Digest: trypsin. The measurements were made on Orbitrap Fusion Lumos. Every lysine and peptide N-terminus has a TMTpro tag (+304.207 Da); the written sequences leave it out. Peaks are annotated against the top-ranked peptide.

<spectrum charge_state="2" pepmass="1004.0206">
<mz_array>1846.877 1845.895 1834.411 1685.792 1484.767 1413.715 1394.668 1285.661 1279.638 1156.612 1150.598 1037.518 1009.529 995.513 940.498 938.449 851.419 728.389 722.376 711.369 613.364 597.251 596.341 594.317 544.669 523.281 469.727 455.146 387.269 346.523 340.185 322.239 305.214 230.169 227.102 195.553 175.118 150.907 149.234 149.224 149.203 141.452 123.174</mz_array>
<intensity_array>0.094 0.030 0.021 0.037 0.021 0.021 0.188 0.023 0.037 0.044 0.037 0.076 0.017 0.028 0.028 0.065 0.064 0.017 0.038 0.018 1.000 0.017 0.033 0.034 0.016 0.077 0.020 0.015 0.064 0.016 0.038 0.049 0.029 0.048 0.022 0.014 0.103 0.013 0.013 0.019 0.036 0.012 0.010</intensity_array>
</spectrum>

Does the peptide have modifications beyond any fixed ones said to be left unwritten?
Yes, this peptide carries dioxidation on W1.

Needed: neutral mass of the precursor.
Multiplying (m/z − 1.00728) by 2 gives a neutral mass of 2006.027 Da.

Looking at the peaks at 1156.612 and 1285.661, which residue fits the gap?
Subtraction gives 129.049, which matches the residue mass of glutamate (E) (129.043).

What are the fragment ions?
y1 (175.12); y3 (387.27); y5 (613.36); y6 (728.39); y10 (1156.61); y11 (1285.66); y12 (1413.72); b1 (523.28); b2 (594.32); b3 (722.38); b4 (851.42); b5 (938.45); b6 (1037.52); b7 (1150.60); b8 (1279.64); b9 (1394.67); y5-NH3 (596.34); y6-NH3 (711.37); a6 (1009.53); int. PE (227.10); int. PEL (340.19); intact tag (305.21)

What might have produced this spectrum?
W[+31.9898]AQESVIEDPELVR
Assignment confidence: good

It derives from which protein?
Ryanodine receptor 2 (Ryr2, E9Q401), residues 2068 to 2081.